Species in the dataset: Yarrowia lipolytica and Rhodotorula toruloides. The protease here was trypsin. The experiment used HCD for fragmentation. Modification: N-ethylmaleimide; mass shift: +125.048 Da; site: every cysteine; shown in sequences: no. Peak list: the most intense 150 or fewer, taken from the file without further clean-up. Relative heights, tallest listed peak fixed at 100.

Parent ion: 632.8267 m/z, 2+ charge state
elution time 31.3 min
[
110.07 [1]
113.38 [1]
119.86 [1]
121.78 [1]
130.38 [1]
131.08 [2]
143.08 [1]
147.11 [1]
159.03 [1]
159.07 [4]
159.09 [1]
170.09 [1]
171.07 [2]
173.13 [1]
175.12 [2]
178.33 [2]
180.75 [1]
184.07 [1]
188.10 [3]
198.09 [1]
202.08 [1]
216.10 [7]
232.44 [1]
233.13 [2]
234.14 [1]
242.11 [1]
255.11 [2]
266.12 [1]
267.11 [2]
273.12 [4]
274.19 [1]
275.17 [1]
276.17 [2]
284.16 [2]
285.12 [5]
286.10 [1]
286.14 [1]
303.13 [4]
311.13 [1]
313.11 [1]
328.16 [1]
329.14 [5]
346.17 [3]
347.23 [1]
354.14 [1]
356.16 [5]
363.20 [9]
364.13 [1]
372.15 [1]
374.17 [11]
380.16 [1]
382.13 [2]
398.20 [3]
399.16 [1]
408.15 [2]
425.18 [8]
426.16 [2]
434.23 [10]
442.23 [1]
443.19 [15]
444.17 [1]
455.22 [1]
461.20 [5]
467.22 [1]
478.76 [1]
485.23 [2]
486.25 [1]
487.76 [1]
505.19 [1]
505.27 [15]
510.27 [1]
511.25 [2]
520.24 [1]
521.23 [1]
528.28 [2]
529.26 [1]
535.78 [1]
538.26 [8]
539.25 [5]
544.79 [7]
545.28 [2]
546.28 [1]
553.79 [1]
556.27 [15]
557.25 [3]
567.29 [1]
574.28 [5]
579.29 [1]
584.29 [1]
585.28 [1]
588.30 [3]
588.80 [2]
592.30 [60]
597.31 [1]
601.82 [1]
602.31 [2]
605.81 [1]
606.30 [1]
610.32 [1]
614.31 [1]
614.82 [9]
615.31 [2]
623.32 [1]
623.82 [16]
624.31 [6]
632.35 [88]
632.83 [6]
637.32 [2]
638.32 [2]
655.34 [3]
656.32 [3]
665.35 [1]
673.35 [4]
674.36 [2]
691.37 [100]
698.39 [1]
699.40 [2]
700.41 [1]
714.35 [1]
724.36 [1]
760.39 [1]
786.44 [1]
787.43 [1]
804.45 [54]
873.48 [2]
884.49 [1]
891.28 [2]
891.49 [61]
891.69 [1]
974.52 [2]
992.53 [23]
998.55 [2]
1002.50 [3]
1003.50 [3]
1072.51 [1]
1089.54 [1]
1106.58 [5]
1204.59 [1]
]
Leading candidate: ASNTSIVSAASTR
Conf.: 99%
Mods: none
Elemental formula: C50H89N17O21
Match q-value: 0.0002
Measured neutral mass: 1263.639 Da
Stretches of unproven order: none
Explained peaks: y1 = 175.12, y2 = 276.17, y3 = 363.20, y4 = 434.23, y5 = 505.27, y6 = 592.30, y7 = 691.37, y8 = 804.45, y9 = 891.49, y10 = 992.53, y11 = 1106.58, y11²⁺ = 553.79, y12²⁺ = 597.31, b2 = 159.07, b3 = 273.12, b4 = 374.17, b5 = 461.20, b6 = 574.28, b7 = 673.35, b8 = 760.39, y3-NH3 = 346.17, y8-H2O = 786.44, y8-NH3 = 787.43, y9-H2O = 873.48, y10-H2O = 974.52, y10-H2O²⁺ = 487.76, y11-NH3 = 1089.54, y11-H2O²⁺ = 544.79, y11-NH3²⁺ = 545.28, y12-H2O²⁺ = 588.30, y12-NH3²⁺ = 588.80, b3-H2O = 255.11, b4-H2O = 356.16, b5-H2O = 443.19, b5-NH3 = 444.17, b6-H2O = 556.27, b6-NH3 = 557.25, b7-H2O = 655.34, b7-NH3 = 656.32, b12-H2O = 1072.51, a2 = 131.08, precursor-H2O²⁺ = 623.82, precursor-NH3²⁺ = 624.31, precursor²⁺ = 632.83, int(AA) = 143.08, int(SN-H2O) = 184.07, int(NT-CO) = 188.10, int(NT-H2O) = 198.09, int(SN) = 202.08, int(NT) = 216.10, int(SNT-H2O) = 285.12, int(SNT) = 303.13, b7 M+1 = 674.36